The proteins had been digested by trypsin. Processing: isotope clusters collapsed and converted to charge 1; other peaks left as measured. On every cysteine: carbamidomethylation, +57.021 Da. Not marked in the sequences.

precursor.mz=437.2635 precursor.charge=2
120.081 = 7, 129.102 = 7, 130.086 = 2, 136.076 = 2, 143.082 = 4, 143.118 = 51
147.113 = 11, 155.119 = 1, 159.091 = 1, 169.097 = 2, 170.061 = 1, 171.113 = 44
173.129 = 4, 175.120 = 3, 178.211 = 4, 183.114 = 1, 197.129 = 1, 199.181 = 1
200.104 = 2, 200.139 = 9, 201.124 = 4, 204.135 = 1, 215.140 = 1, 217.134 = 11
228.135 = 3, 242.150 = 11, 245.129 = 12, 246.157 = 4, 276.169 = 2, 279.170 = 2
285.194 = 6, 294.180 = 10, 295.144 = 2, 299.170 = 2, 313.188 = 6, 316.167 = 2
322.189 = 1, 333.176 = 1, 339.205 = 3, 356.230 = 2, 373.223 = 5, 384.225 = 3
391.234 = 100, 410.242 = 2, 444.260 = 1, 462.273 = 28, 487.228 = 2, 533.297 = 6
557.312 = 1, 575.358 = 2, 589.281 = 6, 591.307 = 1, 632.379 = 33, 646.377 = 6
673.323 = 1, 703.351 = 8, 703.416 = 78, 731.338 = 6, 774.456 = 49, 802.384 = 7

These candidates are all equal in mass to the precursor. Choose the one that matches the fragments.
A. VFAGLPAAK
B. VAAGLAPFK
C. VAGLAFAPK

B, that is, VAAGLAPFK. Matched b and y ions per candidate: 2 for A, 11 for B and 6 for C.

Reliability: confident, 99%
Assignments: 147.11 (y1) | 294.18 (y2) | 391.23 (y3) | 462.27 (y4) | 575.36 (y5) | 632.38 (y6) | 703.42 (y7) | 774.46 (y8) | 171.11 (b2) | 242.15 (b3) | 299.17 (b4) | 129.10 (y1-H2O) | 130.09 (y1-NH3) | 276.17 (y2-H2O) | 373.22 (y3-H2O) | 444.26 (y4-H2O) | 143.12 (a2) | 143.08 (int(AA)) | 169.10 (int(AP)) | 200.10 (int(AAG)) | 217.13 (int(PF-CO)) | 245.13 (int(PF)) | 313.19 (int(AAGL)) | 316.17 (int(APF)) | 339.21 (int(GLAP)) | 120.08 (imm. F)